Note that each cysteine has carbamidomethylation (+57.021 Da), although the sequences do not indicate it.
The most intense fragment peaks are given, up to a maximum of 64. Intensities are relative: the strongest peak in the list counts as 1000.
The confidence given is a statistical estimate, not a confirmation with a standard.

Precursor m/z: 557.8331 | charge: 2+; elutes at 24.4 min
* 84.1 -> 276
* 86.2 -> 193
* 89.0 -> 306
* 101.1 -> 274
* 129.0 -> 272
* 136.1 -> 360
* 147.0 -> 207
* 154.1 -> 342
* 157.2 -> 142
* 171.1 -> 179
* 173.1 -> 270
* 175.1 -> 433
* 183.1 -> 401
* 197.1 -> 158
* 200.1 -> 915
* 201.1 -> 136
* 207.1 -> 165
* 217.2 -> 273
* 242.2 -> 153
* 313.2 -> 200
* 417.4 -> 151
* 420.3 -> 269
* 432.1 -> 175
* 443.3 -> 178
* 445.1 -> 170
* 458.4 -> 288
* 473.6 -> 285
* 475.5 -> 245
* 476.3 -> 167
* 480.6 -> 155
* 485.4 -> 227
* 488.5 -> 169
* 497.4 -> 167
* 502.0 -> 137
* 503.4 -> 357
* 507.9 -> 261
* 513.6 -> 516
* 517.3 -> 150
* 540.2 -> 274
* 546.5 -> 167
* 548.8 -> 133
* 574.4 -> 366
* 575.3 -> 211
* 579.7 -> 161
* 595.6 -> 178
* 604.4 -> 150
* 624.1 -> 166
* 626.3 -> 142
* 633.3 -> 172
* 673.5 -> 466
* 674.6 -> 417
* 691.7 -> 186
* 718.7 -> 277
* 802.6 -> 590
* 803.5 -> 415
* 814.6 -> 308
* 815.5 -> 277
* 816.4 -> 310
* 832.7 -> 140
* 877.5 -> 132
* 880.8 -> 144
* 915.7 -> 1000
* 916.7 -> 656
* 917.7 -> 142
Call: AQLEVASLKR, probability 0.99
Chemical formula: C48H87N15O15
Error: +0.9 ppm
Share of listed intensity explained: 37%
Order not fixed by the main ion series: A1-Q2, S7-K9
Assignments: 175.1 is y1 | 503.4 is y4 | 574.4 is y5 | 673.5 is y6 | 802.6 is y7 | 915.7 is y8 | 458.4 is y8 2+ | 200.1 is b2 | 313.2 is b3 | 157.2 is y1-H2O | 485.4 is y4-H2O | 183.1 is b2-NH3 | 548.8 is parent-H2O 2+ | 86.2 is imm L/I | 916.7 is y8 M+1

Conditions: Species sampled: Toxoplasma gondii. Proteins were digested with trypsin. The mass spectrometer was Orbitrap Eclipse. Low-resolution MS/MS; allow 0.5 m/z on fragment masses.